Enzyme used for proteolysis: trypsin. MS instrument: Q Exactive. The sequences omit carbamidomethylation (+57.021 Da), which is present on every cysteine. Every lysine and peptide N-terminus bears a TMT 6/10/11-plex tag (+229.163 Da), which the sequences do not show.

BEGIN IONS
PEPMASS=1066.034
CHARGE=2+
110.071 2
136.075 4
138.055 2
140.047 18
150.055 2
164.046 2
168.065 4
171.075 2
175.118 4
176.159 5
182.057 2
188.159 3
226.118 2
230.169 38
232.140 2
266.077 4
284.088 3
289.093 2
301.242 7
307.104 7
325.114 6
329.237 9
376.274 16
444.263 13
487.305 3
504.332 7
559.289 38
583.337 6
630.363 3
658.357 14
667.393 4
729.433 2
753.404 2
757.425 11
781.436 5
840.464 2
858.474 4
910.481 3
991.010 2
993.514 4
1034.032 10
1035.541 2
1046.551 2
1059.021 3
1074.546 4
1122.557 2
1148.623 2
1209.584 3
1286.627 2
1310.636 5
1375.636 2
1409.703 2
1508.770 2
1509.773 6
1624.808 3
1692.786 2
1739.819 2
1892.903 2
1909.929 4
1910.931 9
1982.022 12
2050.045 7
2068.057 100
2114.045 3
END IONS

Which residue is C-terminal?
Residue: lysine (K).

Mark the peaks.
376.274: y_1 +K, 504.332: y_2 +Q, 667.393: y_3 +Y, 781.436: y_4 +N, 910.481: y_5 +E, 329.237: b_1 +V, 444.263: b_2 +D, 559.289: b_3 +D, 658.357: b_4 +V, 757.425: b_5 +V, 858.474: b_6 +T, 1074.546: b_8 +SE, 487.305: y_2-NH3, 993.514: y_6-CH4SO, 1122.557: y_7-CH4SO, 1209.584: y_8-CH4SO, 1310.636: y_9-CH4SO, 1409.703: y_10-CH4SO, 1508.770: y_11-CH4SO, 840.464: b_6-H2O, 1286.627: b_10-CH4SO, 301.242: a_1, 630.363: a_4, 729.433: a_5, 1046.551: a_8, 1034.032: parent-CH4SO^2, 136.075: Imm-Y, 230.169: cleaved tag

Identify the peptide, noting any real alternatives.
{"VDDVVTSEM[+15.9949]ENYQK": "99%"}

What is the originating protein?
Catenin alpha (NEMVEDRAFT_v1g82641, A7RIF5), residues 538 to 551.

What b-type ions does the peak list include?
b1, b2, b3, b4, b5, b6 and b8.